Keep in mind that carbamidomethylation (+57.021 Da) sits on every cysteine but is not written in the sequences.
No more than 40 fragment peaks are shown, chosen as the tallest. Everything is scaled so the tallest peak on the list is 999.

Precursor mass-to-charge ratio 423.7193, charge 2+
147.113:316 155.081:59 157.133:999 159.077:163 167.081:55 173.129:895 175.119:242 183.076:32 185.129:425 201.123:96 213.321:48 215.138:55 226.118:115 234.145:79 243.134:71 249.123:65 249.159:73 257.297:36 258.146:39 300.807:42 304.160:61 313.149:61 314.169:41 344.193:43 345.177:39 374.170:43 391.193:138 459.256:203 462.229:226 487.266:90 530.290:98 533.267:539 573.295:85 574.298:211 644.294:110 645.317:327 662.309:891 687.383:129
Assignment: ALEAASER (confidence 99%)
Modified residues: none
Precursor mass error: -0.3 ppm
Explained intensity: 55%
From protein: Beta-ureidopropionase (Upb1, Q03248)
Organism: Rattus norvegicus
Measured neutral mass: 845.424 Da
Peak assignments: [(175.12, "y1"), (304.16, "y2"), (391.19, "y3"), (462.23, "y4"), (533.27, "y5"), (662.31, "y6"), (185.13, "b2"), (314.17, "b3"), (374.17, "y3-NH3"), (644.29, "y6-H2O"), (157.13, "a2"), (159.08, "int(AS)"), (215.14, "int(LE-CO)"), (243.13, "int(LE)")]

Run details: This sample is of Rattus norvegicus origin. Experimental condition: strain: Sprague-Dawley; material: liver; treatment: none (standard diet alone); dose: 0 mg/kg body weight; medium: standard diet; time: 12 weeks. Digestion: trypsin. Instrument: Q Exactive (fragmentation by HCD).